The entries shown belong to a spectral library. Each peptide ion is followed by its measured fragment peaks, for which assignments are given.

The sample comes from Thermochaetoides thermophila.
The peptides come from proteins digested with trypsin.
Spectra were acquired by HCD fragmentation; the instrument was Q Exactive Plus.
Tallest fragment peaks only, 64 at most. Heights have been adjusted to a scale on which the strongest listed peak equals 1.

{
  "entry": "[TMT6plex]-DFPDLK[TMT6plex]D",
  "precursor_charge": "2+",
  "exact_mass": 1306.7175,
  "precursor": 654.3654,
  "mz": [110.071,120.080,136.075,173.149,173.463,173.473,175.118,176.159,204.133,230.170,248.180,273.211,280.220,312.190,343.254,345.196,376.274,464.269,471.349,475.343,491.301,492.264,567.352,573.846,574.350,587.845,589.316,596.355,596.852,604.385,632.360,645.358,667.387,674.387,683.423,687.886,698.936,704.344,713.414,719.412,723.401,763.946,779.203,787.929,815.465,816.465,823.945,834.453,839.481,896.505,903.519,904.012,945.522,963.532,1016.554,1018.553,1020.568,1078.555,1132.574,1135.576,1149.594,1150.593,1152.601,1153.602],
  "I": [0.117,0.054,0.052,0.075,0.185,0.090,0.074,0.057,0.044,0.599,0.243,0.070,0.047,0.080,0.059,0.801,0.137,0.224,0.042,0.060,0.184,0.450,0.046,0.047,0.055,0.435,0.046,0.048,0.134,0.678,0.104,0.171,0.045,0.056,0.069,0.041,0.041,0.711,0.047,0.067,0.095,0.048,0.046,0.057,0.046,0.673,0.045,0.059,0.064,0.043,0.060,0.086,0.041,0.470,0.059,0.057,0.124,0.179,0.085,0.117,0.254,0.694,0.542,1.000],
  "label": ["","immonium F","","","","","","","","intact tag","","","","","","b1","","a2","internal LK[TMT6plex]","","y2","b2","","","","b6^2+","b3","","","y3","","p-H2O^2+","","","internal PDLK[TMT6plex]","","","b4","","y4","","","","","","y5","","","","","","","y6-H2O","y6","","","","","","","","","",""]
}
Est. probability: 0.99

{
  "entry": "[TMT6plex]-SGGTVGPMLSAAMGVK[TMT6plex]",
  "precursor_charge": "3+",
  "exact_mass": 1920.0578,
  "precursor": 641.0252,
  "mz": [120.080,136.075,173.465,183.112,201.123,229.100,230.113,230.170,248.180,344.694,355.142,375.272,376.274,393.220,411.204,420.741,458.740,475.343,515.282,517.276,523.343,531.363,532.296,532.364,536.284,549.793,558.799,569.961,579.294,585.310,593.974,596.834,602.973,603.365,613.347,626.652,631.360,636.427,649.659,655.664,663.405,665.360,687.374,688.381,731.372,734.442,747.461,764.484,805.479,807.490,868.437,888.480,892.511,903.957,916.474,939.473,939.977,973.985,982.989,1029.557,1096.551,1098.572,1116.580,1258.664],
  "I": [0.101,0.051,0.122,0.038,0.042,0.045,0.047,0.168,0.043,0.198,0.039,0.045,0.776,0.555,0.070,0.039,0.296,0.236,0.179,0.049,0.635,0.050,0.138,1.000,0.043,0.172,0.081,0.070,0.290,0.062,0.040,0.116,0.329,0.046,0.051,0.149,0.382,0.215,0.336,0.125,0.529,0.125,0.042,0.925,0.071,0.422,0.059,0.124,0.149,0.056,0.109,0.084,0.229,0.113,0.676,0.092,0.131,0.148,0.068,0.110,0.061,0.050,0.039,0.052],
  "label": ["","","","internal TV-H2O","internal TV","internal PM","internal SAA","intact tag","","","","","y1","","","","","y2","","","","","b4","y3","","","","","","","","","","a5","b5-H2O","","b5","","","","y4","","","b6","","y5","","","y6","","","a8","y7","","b8","","","","","b9","","b10-H2O","b10","b12"]
}
Est. probability: 0.99

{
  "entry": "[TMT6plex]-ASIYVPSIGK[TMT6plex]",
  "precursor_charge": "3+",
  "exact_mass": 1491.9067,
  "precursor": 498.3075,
  "mz": [136.075,157.097,167.081,173.128,173.468,185.092,230.170,273.693,280.165,298.175,301.206,365.735,376.275,388.238,432.293,433.296,471.312,473.327,483.312,489.358,500.320,501.322,539.338,545.376,546.380,615.329,615.401,620.398,632.409,633.412,636.390,643.396,663.382,664.385,712.454,729.464,730.465,735.460,762.452,763.453,929.528,947.540],
  "I": [0.189,0.088,0.057,0.015,0.033,0.138,0.066,0.013,0.030,0.010,0.034,0.155,0.091,0.105,0.023,0.585,0.012,0.094,0.026,0.013,0.023,0.497,0.016,0.014,0.298,0.018,0.031,0.014,0.016,0.395,0.112,0.107,0.043,1.000,0.054,0.014,0.430,0.073,0.015,0.384,0.043,0.027],
  "label": ["immonium Y","internal PS-CO","internal PS-H2O","","","internal PS","intact tag","y3^2+","internal PSI-H2O","internal PSI","b1","y5^2+","y1","b2","","y2","","a3","b3-H2O","","","b3","","","y3","","y4-H2O","","","y4","a4","","","b4","y5-H2O","","y5","a5","","b5","b7-H2O","b7"]
}
Est. probability: 0.99

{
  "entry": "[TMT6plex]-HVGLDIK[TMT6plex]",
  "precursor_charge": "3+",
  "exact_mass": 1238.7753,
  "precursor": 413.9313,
  "mz": [110.071,143.118,157.097,170.120,171.112,173.149,173.465,175.119,175.156,176.159,183.112,184.118,201.123,219.654,227.138,229.118,229.166,230.170,233.652,245.183,248.180,255.133,261.660,262.162,272.171,286.139,304.707,318.703,331.253,339.233,359.248,366.224,367.228,370.230,375.272,375.716,376.218,376.274,384.228,385.208,386.258,438.301,466.296,473.327,479.328,488.356,489.359,499.343,514.355,522.314,523.318,544.283,586.376,603.383,604.386,608.407,614.370,636.402,717.470,751.429,756.482,774.491],
  "I": [0.018,0.085,0.011,0.119,0.045,0.039,0.013,0.018,0.018,0.036,0.010,0.083,0.116,0.044,0.011,0.025,0.011,0.344,0.077,0.010,0.030,0.024,0.012,0.245,0.017,0.038,0.083,0.023,0.021,0.147,0.024,0.035,1.000,0.014,0.034,0.012,0.218,0.948,0.017,0.016,0.019,0.041,0.201,0.035,0.014,0.021,0.522,0.025,0.013,0.027,0.642,0.021,0.037,0.023,0.513,0.048,0.023,0.060,0.061,0.209,0.011,0.076],
  "label": ["immonium H","internal GL-CO","internal VG","","internal GL","","","","","","","b1^2+","internal LD-CO","","","internal LD","","intact tag","b2^2+","y2^2+","","","","b3^2+","","internal GLD","","b4^2+","","a1","y1-NH3","","b1","","","","b5^2+","y1","","internal VGLD","","a2","b2","","","","y2","","","","b3","","y3-H2O","","y3","a4","","b4","y4","b5","y5-H2O","y5"]
}
Est. probability: 0.99